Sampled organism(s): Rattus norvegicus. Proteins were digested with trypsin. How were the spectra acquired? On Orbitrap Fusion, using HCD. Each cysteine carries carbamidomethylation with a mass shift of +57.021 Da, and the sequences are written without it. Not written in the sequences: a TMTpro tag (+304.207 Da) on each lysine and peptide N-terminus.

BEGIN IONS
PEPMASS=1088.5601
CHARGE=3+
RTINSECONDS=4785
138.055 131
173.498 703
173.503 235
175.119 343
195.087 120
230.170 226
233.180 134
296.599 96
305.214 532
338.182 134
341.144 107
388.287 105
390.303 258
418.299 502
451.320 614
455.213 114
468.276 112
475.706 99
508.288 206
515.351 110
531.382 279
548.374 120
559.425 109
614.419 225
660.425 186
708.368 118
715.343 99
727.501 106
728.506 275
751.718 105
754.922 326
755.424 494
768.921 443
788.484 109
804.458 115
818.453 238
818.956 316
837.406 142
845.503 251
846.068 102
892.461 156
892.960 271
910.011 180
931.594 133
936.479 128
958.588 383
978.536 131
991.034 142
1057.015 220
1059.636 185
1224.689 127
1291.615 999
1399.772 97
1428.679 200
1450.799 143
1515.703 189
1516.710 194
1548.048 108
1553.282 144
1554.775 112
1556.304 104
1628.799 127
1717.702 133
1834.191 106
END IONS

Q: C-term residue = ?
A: It is arginine (R).

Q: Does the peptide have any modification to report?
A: Nope.

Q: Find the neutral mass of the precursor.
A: The neutral mass is 3262.658 Da, from (m/z − 1.00728) × 3.

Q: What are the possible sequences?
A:
#1 LLEQGITGPEGHVLSHPEEVEAEAVYR - high

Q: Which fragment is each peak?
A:
1291.615: y(11)
305.214: tag ion
418.299: b(1)
768.921: b(12)^2+
958.588: b(6)
175.119: y(1)
818.956: b(13)^2+ isotope
531.382: b(2)
390.303: a(1)
845.503: b(5)
818.453: b(13)^2+
508.288: y(4)
1428.679: y(12)
1516.710: y(13) isotope
1515.703: y(13)
660.425: b(3)
1059.636: b(7)
837.406: y(7)
338.182: y(2)
978.536: b(16)-17^2+
936.479: y(8)
1628.799: y(14)
195.087: internal-GH
708.368: y(6)
455.213: internal-PEEV
788.484: b(4)
341.144: internal-GPEG
1399.772: b(11)

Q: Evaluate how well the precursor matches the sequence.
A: By calculation the m/z is 1088.5671, which means an error of -6.4 ppm.

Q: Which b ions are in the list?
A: b1, b2, b3, b4, b5, b6, b7, b11, b12 and b13.